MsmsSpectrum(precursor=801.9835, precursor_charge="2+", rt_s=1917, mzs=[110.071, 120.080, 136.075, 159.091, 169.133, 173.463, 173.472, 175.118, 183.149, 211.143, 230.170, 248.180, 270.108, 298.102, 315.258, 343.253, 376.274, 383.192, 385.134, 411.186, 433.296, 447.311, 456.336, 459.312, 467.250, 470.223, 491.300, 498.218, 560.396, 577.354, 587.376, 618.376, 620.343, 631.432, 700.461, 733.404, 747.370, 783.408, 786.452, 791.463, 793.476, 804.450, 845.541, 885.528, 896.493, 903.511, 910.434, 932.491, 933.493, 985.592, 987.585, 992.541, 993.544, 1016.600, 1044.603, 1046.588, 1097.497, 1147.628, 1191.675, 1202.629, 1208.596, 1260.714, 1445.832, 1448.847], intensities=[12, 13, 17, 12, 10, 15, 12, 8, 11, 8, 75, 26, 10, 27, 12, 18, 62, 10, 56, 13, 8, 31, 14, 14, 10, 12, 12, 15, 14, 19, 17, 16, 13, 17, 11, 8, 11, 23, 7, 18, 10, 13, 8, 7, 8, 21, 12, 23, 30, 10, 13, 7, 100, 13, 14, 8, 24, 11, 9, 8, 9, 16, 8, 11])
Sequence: [TMT6plex]-ILMLGLDNAGK[TMT6plex]
ID confidence: 99%
Molecular formula: C66[13C]8H129N15[15N]2O19S; Precursor mass error: -3.5 ppm; Intensity explained: 29%; Cleavages seen: 8 of 10; Protein's organism: Chaetomium thermophilum; Measured neutral mass: 1601.952 Da
Ion assignments:
y1	376.274
y2	433.296
y4	618.376
y5	733.404
y7	903.511
y8	1016.600
y9	1147.628
y10	1260.714
b1	343.253
b2	456.336
b3	587.376
b4	700.461
b7	985.592
a1	315.258
p-NH3++	793.476
whole tag	230.170

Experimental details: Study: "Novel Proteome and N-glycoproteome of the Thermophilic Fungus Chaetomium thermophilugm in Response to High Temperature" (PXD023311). Organism: Thermochaetoides thermophila. Experimental condition: strain: CGMCC 3.17990; material: mycelium; medium: CCM medium; time: 3 days growth; temperature: 30, 50 and 55 °C mixed in one TMT set; fraction: 4. The peptides come from proteins digested with trypsin. Setup: Q Exactive Plus, HCD.